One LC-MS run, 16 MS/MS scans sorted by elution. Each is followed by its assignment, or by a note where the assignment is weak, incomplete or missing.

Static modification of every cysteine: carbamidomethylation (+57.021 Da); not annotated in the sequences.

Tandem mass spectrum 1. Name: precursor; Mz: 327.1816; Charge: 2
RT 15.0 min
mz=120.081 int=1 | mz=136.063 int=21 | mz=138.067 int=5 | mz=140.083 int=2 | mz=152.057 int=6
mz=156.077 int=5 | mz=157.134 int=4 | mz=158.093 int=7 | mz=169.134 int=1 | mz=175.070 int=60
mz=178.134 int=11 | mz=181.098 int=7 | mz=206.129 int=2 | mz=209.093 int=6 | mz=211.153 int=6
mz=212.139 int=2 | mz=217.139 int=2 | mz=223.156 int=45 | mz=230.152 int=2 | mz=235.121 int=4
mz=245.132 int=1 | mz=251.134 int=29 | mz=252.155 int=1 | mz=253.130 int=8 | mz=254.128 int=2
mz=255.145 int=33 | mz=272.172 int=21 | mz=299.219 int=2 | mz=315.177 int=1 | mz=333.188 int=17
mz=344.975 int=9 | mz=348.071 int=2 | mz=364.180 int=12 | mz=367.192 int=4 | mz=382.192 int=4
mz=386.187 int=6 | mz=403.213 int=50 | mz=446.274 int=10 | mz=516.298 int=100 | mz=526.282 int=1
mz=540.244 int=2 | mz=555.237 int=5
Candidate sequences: no reliable match

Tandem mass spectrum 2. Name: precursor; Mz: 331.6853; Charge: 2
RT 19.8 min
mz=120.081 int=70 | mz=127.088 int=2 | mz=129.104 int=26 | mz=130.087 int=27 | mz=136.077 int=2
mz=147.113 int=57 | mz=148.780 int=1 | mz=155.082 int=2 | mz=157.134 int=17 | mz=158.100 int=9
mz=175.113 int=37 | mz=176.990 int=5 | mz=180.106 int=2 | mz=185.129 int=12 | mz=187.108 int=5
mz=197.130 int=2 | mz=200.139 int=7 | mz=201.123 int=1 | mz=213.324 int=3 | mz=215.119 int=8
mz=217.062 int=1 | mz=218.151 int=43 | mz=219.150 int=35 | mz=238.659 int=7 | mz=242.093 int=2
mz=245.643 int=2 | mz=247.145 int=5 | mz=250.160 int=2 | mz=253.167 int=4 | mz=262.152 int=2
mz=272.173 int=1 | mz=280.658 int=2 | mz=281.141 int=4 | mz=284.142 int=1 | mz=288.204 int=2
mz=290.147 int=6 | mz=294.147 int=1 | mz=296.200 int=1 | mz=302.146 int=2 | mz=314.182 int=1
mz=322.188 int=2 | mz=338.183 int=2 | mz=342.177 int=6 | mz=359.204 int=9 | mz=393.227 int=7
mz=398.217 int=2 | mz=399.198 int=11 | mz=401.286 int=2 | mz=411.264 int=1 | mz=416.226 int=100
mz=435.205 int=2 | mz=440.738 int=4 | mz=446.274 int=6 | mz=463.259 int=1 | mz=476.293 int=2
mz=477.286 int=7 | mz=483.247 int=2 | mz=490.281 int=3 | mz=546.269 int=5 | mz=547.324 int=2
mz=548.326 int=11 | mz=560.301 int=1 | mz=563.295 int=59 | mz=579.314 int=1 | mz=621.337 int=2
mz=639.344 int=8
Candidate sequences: none found

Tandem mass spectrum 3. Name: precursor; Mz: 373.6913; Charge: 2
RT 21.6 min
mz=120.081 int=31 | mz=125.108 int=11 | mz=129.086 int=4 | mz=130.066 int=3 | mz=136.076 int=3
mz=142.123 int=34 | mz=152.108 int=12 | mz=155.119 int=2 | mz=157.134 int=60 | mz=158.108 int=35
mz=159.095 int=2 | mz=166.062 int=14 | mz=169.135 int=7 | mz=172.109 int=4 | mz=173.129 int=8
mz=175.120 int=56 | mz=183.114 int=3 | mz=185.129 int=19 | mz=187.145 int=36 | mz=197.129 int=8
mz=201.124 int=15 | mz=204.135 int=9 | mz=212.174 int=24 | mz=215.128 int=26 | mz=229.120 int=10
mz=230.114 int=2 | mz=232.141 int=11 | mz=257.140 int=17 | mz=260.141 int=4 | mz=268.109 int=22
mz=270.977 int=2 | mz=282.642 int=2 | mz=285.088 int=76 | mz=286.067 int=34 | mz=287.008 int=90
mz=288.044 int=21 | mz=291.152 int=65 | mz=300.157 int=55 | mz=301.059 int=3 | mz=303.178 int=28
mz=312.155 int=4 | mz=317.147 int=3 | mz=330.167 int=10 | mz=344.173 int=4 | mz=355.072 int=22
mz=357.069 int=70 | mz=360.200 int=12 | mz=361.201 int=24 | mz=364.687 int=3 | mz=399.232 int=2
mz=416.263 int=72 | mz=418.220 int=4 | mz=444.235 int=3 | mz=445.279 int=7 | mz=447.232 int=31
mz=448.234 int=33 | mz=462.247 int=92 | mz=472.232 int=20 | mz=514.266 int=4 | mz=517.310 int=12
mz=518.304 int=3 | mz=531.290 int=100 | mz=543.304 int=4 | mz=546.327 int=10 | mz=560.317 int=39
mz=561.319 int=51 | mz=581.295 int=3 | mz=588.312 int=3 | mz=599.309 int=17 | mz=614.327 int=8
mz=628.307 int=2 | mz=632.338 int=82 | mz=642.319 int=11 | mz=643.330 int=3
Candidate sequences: none found

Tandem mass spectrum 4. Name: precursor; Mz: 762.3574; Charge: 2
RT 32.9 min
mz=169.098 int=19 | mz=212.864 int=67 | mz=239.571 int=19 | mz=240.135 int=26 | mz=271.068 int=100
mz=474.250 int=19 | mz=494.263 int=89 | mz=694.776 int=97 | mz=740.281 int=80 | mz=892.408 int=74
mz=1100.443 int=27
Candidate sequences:
  AYPAAGTPDADPYSK, possible, 60%
  anything else, possible, 40%
Annotation:
494.26 y4
892.41 y8
240.14 internal PAA

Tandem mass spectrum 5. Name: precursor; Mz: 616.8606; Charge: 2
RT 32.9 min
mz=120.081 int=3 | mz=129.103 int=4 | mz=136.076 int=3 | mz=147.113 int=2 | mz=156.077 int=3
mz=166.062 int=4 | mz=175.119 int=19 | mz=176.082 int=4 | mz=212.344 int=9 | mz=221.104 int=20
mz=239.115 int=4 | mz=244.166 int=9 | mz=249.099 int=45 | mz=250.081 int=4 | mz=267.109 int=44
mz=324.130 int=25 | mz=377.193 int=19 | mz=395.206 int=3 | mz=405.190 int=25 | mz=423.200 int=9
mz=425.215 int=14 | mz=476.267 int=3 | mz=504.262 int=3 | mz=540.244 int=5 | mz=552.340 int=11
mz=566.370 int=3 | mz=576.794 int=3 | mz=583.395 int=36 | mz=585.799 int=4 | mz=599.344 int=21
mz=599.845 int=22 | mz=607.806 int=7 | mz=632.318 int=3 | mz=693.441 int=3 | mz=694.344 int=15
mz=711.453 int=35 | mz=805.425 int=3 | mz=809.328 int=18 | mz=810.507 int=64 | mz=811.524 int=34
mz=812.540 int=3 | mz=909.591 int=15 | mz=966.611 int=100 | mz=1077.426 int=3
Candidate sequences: none found

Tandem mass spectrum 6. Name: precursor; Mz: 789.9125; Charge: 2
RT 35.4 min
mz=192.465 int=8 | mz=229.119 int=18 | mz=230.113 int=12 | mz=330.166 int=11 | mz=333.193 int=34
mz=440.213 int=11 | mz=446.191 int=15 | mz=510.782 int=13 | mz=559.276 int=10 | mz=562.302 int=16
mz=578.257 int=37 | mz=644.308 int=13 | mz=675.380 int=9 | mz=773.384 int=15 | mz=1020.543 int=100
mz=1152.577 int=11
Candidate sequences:
  TSEQIPPEQPSPIR, possible, 60%
  anything else, possible, 40%
Annotation:
1020.54 y9
510.78 y9^2+
446.19 b4
559.28 b5 +I

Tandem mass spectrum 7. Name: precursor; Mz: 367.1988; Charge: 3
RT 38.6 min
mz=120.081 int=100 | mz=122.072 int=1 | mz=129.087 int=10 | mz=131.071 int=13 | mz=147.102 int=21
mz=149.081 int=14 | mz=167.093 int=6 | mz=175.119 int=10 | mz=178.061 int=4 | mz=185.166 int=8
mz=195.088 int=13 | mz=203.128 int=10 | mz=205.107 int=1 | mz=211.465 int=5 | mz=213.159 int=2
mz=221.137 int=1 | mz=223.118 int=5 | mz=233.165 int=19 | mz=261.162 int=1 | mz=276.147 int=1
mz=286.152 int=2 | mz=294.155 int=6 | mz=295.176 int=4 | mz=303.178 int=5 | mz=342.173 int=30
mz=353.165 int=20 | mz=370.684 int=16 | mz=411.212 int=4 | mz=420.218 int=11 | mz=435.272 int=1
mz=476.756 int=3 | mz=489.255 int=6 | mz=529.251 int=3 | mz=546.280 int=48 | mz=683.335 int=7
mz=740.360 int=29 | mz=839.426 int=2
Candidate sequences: unknown

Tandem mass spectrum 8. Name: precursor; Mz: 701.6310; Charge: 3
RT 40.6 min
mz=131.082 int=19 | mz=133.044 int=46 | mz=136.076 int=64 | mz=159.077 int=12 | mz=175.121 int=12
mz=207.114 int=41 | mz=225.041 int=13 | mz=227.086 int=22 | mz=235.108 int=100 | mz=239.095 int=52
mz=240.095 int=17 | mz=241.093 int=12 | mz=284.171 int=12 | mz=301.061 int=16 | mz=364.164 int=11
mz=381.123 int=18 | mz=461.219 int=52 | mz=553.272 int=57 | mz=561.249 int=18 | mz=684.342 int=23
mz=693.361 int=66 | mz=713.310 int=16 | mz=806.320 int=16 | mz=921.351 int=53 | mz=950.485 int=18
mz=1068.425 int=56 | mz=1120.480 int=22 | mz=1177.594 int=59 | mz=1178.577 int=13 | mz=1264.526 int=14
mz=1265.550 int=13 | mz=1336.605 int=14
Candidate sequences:
  SACGYASAASGPFYCPGDHK, probable, 90%
Mods: only the fixed ones; Calculated monoisotopic mass: 2101.8622 Da
Annotation:
284.17 y2 +HK
553.27 y5 +PGD
713.31 y6 +C
1120.48 y9 +PFY
1264.53 y11 +SG
159.08 b2 +SA
131.08 a2
381.12 internal CGY
133.04 immonium C(cam)
136.08 immonium Y

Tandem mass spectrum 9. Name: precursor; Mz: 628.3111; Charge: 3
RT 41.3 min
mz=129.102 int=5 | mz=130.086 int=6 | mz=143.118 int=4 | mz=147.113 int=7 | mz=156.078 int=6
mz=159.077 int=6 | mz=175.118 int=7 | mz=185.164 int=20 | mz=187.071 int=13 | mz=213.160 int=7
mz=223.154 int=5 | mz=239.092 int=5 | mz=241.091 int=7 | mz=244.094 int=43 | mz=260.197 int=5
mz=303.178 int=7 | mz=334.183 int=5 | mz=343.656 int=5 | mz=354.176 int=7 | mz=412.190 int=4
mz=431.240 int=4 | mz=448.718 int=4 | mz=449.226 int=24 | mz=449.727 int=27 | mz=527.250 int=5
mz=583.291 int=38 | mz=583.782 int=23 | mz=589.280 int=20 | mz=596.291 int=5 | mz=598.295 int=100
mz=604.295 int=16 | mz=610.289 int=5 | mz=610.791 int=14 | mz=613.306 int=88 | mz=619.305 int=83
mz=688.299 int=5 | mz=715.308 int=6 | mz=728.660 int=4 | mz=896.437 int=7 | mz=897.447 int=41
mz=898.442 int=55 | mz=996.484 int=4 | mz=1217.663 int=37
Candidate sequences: unassigned

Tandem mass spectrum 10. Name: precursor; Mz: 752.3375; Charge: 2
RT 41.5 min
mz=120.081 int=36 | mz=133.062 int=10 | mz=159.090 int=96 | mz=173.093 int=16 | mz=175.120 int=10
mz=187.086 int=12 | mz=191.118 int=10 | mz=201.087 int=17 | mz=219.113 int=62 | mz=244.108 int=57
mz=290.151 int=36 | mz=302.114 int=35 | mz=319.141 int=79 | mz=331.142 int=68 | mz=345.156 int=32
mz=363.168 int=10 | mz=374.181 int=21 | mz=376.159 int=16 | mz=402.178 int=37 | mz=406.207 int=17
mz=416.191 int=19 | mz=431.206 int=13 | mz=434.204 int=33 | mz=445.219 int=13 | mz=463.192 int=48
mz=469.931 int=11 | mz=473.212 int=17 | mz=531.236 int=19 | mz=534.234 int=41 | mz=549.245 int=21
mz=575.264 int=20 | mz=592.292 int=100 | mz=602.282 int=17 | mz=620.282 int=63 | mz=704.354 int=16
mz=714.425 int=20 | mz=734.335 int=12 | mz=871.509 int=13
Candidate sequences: unknown

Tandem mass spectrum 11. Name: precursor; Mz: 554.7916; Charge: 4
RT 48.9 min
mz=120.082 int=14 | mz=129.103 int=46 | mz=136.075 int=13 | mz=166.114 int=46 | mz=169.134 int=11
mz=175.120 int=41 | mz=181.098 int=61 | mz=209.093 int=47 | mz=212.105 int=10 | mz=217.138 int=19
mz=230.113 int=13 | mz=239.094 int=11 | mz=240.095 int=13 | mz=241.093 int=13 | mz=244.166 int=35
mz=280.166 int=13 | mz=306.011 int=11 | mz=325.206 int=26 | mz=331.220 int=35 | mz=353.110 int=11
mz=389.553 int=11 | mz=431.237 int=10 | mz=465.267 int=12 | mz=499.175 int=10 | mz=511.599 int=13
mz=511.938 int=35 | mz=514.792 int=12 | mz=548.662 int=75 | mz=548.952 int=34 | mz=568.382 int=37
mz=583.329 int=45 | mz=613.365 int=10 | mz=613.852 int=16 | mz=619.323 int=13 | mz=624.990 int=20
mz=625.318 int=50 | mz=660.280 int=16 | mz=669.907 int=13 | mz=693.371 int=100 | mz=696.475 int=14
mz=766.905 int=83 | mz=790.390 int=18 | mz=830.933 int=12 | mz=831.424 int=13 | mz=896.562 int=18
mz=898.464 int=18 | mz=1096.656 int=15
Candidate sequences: no confident match

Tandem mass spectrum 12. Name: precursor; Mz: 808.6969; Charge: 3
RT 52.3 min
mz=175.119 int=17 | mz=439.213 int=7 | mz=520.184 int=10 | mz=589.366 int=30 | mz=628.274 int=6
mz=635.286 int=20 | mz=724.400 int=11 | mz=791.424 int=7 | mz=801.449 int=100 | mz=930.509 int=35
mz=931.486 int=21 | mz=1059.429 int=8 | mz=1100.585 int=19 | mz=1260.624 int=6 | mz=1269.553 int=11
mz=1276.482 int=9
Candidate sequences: not identified

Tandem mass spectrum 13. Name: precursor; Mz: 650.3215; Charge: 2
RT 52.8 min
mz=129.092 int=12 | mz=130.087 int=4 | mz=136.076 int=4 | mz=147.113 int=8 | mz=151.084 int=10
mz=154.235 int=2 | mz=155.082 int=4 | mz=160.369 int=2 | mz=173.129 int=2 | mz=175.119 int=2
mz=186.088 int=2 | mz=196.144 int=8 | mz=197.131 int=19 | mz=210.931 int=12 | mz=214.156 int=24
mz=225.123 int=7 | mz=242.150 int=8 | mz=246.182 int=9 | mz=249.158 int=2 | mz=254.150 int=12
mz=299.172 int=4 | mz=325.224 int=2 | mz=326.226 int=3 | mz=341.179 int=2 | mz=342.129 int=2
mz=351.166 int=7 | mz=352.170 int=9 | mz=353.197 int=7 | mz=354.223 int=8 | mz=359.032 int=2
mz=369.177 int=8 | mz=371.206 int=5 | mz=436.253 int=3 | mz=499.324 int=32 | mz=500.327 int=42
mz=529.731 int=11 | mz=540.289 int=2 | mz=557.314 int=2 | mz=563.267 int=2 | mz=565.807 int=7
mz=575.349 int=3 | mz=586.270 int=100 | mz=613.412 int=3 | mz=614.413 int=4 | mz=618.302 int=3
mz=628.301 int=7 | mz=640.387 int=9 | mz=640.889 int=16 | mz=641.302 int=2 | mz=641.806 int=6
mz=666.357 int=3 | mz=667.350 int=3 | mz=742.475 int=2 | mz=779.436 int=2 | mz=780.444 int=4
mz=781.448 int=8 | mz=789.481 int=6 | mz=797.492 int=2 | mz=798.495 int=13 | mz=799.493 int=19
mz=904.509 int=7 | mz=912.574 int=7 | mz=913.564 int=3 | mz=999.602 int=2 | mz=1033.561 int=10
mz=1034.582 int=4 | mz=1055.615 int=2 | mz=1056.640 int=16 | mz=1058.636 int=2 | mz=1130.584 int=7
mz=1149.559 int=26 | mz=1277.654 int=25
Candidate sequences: unassigned

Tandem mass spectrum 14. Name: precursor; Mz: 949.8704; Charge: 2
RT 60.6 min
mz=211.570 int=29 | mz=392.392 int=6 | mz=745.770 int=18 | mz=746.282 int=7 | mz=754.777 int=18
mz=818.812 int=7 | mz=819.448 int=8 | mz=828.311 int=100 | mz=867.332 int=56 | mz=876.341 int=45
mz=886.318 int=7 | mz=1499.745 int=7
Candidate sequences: no peptide assigned

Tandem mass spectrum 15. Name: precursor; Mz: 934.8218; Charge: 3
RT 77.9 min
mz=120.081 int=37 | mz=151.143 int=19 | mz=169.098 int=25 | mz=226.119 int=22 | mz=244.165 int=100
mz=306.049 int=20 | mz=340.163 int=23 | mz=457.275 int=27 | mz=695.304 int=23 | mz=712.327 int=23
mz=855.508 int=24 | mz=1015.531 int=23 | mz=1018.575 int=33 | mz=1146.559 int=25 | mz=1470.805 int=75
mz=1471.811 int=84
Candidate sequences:
  ATNAEATAPALSSFPQNIYWIVGGVPK, possible, 60%
  anything else, possible, 40%
Annotation:
244.17 y2 +PK
457.28 y5 +GGV
855.51 y8 +WIV
1018.58 y9 +Y
1470.81 y13
340.16 b4-H2O
712.33 b8-H2O
169.10 internal AP
226.12 internal PQ
120.08 immonium F
1471.81 y13 iso1

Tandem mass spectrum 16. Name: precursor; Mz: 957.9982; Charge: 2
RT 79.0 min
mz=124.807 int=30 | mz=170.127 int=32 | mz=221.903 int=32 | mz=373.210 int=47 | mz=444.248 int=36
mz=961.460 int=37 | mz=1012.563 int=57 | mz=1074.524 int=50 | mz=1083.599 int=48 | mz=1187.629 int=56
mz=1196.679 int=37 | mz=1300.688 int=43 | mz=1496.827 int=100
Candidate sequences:
  GMETPVLILSALGEVDDR, probable, 90%
Mods: none; Calculated monoisotopic mass: 1913.9768 Da
Annotation:
961.46 y9
1074.52 y10 +L
1187.63 y11 +I
1300.69 y12 +L
1496.83 y14 +PV
Likely interfering peptide: MSEEELLAGIEGLVAPEK (2+, m/z 957.99): y4 444.25, y10 1012.56, y11 1083.60, y12 1196.68

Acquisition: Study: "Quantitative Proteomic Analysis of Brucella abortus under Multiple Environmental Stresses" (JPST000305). Taxonomy: Brucella abortus. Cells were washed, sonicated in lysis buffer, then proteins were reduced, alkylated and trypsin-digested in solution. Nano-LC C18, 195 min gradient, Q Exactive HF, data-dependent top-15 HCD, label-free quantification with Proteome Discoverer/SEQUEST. The proteins were cleaved with trypsin.